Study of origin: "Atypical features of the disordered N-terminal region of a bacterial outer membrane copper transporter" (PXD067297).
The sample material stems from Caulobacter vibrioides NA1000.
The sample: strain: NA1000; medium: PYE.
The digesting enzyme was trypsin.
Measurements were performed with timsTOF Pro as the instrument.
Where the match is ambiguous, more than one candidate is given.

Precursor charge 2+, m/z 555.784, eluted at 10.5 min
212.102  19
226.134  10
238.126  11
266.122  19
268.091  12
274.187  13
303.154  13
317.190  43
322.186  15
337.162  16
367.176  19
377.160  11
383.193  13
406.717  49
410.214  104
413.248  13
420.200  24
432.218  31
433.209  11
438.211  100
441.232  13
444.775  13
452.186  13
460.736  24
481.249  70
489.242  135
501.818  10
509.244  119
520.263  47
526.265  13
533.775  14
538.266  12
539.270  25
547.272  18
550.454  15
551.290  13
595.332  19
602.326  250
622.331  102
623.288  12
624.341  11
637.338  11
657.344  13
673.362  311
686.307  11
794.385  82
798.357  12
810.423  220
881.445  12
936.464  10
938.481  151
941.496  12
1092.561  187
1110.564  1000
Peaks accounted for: y3 +AAR at 317.190; y4 +D at 432.218; y5 +G at 489.242; y6 +I at 602.326; y7 +A at 673.362; y8 +H at 810.423; y9 +A at 881.445; y9(2+) at 441.232; y10 +G at 938.481; y11(2+) +T at 520.263; b5 at 438.211; b6 +A at 509.244; b7 +I at 622.331; b9 +GD at 794.385; b10(2+) +A at 433.209; b11 +A at 936.464; y10-H2O(2+) at 460.736; b3-H2O at 212.102; b5-H2O at 420.200; a5 at 410.214; a6 at 481.249; p-NH3(2+) at 547.272; p at 1110.564; HAI internal at 322.186; GAHA internal at 337.162
Call: ATGAHAIGDAAR
Confidence: 99%
Other candidates: none
Modifications: none
Calculated monoisotopic mass: 1109.5578 Da
Backbone bonds with an ion: 11 of 11
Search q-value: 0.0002
Protein match: 3-oxoacyl-[acyl-carrier-protein] synthase 2 (CCNA_01750, A0A0H3CA77)
Cleavage: one end was not made by the enzyme
Stretches of unproven order: none